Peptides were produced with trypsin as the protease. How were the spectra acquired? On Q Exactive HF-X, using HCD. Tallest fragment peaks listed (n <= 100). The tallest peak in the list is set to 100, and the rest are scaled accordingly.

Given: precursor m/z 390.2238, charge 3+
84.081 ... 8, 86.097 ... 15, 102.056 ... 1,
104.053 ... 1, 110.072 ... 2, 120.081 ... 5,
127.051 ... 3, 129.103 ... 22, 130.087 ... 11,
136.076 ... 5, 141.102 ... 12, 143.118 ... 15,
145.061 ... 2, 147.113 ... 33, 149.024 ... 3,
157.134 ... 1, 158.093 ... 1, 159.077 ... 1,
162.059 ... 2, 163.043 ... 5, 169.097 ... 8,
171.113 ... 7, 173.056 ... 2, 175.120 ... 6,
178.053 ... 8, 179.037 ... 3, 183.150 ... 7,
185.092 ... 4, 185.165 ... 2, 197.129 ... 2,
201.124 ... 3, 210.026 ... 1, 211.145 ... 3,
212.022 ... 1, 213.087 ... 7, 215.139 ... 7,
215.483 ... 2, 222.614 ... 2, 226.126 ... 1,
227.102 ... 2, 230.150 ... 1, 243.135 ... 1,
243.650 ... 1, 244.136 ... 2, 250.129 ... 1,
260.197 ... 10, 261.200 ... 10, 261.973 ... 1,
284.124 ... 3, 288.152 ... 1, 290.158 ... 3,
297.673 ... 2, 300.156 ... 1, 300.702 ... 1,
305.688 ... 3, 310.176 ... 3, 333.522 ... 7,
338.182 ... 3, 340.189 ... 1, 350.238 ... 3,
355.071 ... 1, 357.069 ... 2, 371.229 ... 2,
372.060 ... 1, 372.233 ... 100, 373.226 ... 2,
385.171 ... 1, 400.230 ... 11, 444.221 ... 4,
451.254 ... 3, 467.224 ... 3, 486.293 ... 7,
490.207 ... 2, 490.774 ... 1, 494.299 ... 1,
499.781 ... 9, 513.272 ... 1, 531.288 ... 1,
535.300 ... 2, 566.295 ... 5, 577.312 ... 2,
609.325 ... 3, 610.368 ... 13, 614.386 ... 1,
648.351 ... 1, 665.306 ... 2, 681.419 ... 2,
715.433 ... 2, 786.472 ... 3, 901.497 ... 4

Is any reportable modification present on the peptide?
No modifications to list.

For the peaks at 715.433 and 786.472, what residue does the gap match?
Peak-to-peak difference 71.039; matches alanine (A), residue mass 71.037.

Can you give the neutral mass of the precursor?
Neutral mass = 3 × (m/z − 1.00728) = 1167.650 Da.

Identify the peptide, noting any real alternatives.
VAPDATKPEIK
Conf.: secure, 99%

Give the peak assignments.
147.11: y1; 260.20: y2; 486.29: y4; 243.65: y4^2; 614.39: y5; 715.43: y6; 786.47: y7; 901.50: y8; 451.25: y8^2; 499.78: y9^2; 333.52: y9^3; 535.30: y10^2; 171.11: b2; 129.10: y1-H2O; 130.09: y1-NH3; 371.23: y3-H2O; 490.77: y9-H2O^2; 143.12: a2; 284.12: internal-APD; 340.19: internal-PEI; 385.17: internal-PDAT; 84.08: Imm-K-NH3; 86.10: Imm-L/I; 102.06: Imm-E